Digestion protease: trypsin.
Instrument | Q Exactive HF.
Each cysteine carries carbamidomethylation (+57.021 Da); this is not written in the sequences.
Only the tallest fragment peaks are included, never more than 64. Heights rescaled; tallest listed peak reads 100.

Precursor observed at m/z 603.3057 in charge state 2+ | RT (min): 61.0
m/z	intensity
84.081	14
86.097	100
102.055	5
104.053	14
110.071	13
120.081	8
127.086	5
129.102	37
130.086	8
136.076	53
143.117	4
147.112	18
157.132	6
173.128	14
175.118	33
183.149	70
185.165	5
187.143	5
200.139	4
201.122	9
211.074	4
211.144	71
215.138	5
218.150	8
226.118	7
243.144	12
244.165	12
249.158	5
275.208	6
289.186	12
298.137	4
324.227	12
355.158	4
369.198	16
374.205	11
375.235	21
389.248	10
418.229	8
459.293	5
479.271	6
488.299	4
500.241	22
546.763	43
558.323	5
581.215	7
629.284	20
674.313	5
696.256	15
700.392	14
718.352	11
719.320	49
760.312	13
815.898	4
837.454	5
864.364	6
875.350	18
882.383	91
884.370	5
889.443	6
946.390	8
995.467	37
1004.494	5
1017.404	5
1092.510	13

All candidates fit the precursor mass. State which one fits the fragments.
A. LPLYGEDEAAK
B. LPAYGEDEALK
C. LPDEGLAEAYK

A; LPLYGEDEAAK. Matched b and y ions per candidate: 11 for A, 5 for B and 5 for C.

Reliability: high
Assignments: [(84.081, "immonium K-NH3"), (86.097, "immonium L/I"), (102.055, "immonium E"), (129.102, "y1-H2O"), (130.086, "y1-NH3"), (136.076, "immonium Y"), (147.112, "y1"), (183.149, "a2"), (200.139, "y2-H2O"), (201.122, "y2-NH3"), (211.144, "b2"), (218.150, "y2"), (289.186, "y3"), (324.227, "b3"), (374.205, "internal PLY"), (418.229, "y4"), (546.763, "y10++"), (719.320, "y7"), (864.364, "y8-H2O"), (882.383, "y8"), (995.467, "y9"), (1092.510, "y10")]